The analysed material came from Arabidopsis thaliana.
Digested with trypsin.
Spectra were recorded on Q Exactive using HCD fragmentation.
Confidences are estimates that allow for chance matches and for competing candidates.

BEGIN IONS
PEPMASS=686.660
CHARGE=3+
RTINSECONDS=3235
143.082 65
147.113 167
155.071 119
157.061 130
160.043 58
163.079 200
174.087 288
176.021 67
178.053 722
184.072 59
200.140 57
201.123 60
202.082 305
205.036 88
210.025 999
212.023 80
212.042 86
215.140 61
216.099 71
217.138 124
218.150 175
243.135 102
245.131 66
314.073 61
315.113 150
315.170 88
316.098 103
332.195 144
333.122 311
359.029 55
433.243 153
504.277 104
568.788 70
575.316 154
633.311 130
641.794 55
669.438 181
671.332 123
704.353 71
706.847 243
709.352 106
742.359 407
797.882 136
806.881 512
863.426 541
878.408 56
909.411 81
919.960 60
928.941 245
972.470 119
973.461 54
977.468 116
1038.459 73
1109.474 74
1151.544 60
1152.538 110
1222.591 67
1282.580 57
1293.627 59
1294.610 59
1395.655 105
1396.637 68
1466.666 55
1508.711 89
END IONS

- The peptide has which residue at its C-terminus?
  Lysine (K)

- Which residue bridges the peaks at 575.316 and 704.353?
  Gap 129.037: glutamate (E), residue mass 129.043.

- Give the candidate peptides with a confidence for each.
  1. NSMLEAFEREFEAATNAK, probability 0.99

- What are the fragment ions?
  863.426,y15^2
806.881,y14^2
742.359,y13^2
333.122,b3
202.082,b2
174.087,a2
928.941,y16^2
706.847,y12^2
218.150,y2
147.113,y1
575.316,y6
433.243,y4
315.113,b3-18
332.195,y3
797.882,y14-18^2
633.311,y11^2
217.138,int. ML-28
972.470,y17^2
1395.655,y12-17
504.277,y5
316.098,b3-17
243.135,int. LE
315.170,y3-17
704.353,y7
216.099,int. TN
568.788,y10^2
245.131,int. ML
143.082,int. AA
215.140,int. LE-28
201.123,y2-17
184.072,b2-18
200.140,y2-18
1466.666,y13-17